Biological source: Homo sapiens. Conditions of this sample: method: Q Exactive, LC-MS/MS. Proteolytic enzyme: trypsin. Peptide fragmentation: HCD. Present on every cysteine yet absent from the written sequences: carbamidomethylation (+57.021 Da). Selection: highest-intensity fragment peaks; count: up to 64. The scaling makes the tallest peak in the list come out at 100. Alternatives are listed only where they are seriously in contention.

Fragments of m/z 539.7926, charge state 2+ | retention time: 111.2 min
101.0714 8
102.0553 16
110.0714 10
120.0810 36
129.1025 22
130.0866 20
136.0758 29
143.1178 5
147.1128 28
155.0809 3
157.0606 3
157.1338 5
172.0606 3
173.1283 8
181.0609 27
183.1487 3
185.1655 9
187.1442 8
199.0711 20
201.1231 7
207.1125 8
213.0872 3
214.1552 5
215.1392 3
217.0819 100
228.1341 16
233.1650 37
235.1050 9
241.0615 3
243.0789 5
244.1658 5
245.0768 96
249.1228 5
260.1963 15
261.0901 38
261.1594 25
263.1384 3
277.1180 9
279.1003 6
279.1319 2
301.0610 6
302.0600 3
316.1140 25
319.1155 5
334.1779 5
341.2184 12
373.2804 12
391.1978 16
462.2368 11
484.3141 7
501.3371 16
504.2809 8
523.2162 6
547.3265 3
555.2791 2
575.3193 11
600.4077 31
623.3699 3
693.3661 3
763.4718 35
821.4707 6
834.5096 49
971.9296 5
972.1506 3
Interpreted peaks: 147.1128 is y1 +K, 260.1963 is y2 +L, 373.2804 is y3 +I, 501.3371 is y4 +Q, 600.4077 is y5 +V, 763.4718 is y6 +Y, 834.5096 is y7 +A, 245.0768 is b2 +DE, 316.1140 is b3 +A, 129.1025 is y1-H2O, 130.0866 is y1-NH3, 484.3141 is y4-NH3, 217.0819 is a2, 228.1341 is int. VQ, 263.1384 is int. YV, 334.1779 is int. AYV, 341.2184 is int. VQI, 391.1978 is int. YVQ, 462.2368 is int. AYVQ, 504.2809 is int. YVQI, 101.0714 is Q immonium, 102.0553 is E immonium, 136.0758 is Y immonium
Proposed peptides:
1. DEAYVQILK | 0.99
Mods: none
Formula: C49H79N11O16
Precursor mass error: +0.0 ppm
Bond coverage: 7 of 8
Species: Homo sapiens
Precursor neutral mass: 1077.571 Da